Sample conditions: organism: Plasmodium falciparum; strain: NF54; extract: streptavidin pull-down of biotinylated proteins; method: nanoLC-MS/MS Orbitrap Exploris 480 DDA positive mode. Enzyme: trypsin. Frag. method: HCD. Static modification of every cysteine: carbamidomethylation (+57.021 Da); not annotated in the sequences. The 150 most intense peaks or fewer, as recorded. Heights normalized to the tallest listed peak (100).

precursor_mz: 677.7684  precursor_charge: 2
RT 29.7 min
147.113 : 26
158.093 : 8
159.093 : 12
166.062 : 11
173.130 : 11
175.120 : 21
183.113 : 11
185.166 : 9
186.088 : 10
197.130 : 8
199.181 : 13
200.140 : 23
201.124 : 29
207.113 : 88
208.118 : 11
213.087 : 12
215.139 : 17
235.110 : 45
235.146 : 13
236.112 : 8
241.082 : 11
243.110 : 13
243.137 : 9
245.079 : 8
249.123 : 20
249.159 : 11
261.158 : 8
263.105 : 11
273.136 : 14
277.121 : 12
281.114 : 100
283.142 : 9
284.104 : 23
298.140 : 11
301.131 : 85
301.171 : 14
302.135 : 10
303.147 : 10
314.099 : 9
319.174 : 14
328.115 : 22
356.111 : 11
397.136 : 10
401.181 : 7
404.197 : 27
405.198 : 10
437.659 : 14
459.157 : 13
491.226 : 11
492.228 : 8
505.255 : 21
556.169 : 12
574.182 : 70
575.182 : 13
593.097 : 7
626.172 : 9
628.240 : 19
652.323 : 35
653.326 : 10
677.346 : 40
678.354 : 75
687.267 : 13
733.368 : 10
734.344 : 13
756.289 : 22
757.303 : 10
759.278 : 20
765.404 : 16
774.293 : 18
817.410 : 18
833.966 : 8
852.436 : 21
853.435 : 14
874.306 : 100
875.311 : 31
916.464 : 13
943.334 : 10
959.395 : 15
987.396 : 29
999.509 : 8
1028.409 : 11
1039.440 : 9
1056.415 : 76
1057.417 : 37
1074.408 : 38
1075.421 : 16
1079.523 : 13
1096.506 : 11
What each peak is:
281.114	y2
301.131	b2
628.240	b5
759.278	b6
874.306	b7
437.659	b7^2
987.396	b8
263.105	y2-H2O
1056.415	b9-H2O
273.136	a2
959.395	a8
328.115	internal-PDD
459.157	internal-PDDM
574.182	internal-PDDMD
687.267	internal-PDDMDL
302.135	b2 13C
575.182	internal-PDDMD 13C
875.311	b7 13C
1057.417	b9-H2O 13C
Suggested sequence: YHPDDMDLSFD
Estimated confidence: near certain
PTMs: none | Error: +2.9 ppm | Intensity explained: 38% | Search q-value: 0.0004 | Precursor neutral mass: 1353.522 Da | Residues whose order the peaks leave open: Y1-H2, P3-D5, F10-D11